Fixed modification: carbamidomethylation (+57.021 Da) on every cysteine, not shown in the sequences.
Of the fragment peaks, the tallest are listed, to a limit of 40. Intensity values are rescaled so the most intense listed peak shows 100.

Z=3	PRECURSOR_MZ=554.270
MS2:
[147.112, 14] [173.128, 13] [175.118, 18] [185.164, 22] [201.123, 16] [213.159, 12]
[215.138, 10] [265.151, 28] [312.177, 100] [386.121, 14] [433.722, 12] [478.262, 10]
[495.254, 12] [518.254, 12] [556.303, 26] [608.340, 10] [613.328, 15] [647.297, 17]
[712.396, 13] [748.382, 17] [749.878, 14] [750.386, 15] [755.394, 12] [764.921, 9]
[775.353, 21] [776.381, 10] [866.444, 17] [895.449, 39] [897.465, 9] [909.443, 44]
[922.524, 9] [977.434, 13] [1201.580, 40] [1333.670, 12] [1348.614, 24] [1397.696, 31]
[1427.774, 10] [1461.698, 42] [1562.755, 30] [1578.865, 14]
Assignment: VQSQLQAMQEN(deam)VER
Confidence: 0.85
Competing matches: anything else, 0.15
Theoretical neutral mass: 1659.7886 Da
Share of listed intensity explained: 15%
Cleavages seen: 7 of 13
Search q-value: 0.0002
Labelled peaks: y(1) = 175.118, y(4) = 518.254, b(5) = 556.303, y(5) = 647.297, b(7) = 755.394, y(6) = 775.353, y(8) = 977.434

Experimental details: The sample was obtained from Homo sapiens. FFPE kidney sections on PEN slides, deparaffinized; glomeruli laser-microdissected; proteins extracted by heating at 98°C in Tris/zwittergent, reduced with TCEP, alkylated with iodoacetamide, digested with trypsin/LysC; label-free LC-MS/MS on Q Exactive. Sample conditions: material: kidney glomeruli (laser-microdissected, FFPE biopsy); clinical group: membranous nephropathy. The protease used was trypsin. These spectra were measured on Q Exactive.